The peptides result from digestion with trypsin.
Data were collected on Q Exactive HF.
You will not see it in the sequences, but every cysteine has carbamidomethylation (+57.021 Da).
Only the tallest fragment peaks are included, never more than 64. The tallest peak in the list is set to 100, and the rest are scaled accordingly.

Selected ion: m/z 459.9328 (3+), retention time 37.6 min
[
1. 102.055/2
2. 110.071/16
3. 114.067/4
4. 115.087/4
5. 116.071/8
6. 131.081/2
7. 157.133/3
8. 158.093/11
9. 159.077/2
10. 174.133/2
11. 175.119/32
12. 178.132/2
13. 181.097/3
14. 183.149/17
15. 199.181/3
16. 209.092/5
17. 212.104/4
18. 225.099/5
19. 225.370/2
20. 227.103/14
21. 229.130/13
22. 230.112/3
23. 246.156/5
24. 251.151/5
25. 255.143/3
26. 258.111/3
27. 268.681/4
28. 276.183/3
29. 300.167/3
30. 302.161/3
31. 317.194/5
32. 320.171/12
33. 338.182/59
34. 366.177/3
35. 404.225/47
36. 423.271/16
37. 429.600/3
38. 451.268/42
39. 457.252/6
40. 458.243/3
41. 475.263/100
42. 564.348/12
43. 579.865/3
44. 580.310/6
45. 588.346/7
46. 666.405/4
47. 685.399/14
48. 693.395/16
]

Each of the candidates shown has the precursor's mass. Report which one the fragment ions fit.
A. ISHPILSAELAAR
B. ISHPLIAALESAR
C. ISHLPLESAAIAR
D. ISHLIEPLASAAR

Option: D; peptide: ISHLIEPLASAAR.

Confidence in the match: firm
Peak identities:
immonium E: 102.055
immonium H: 110.071
int AS-CO: 131.081
y1-NH3: 158.093
int AS: 159.077
y1: 175.119
int EP-H2O: 209.092
int ASA-H2O: 212.104
int SH: 225.099
int EP: 227.103
y2-NH3: 229.130
int ASA: 230.112
y2: 246.156
int HL: 251.151
y3-NH3: 300.167
y3: 317.194
b3-H2O: 320.171
b3: 338.182
y4: 404.225
a4: 423.271
b4: 451.268
y5-H2O: 457.252
y5: 475.263
b5: 564.348
y6: 588.346
y7: 685.399
b6: 693.395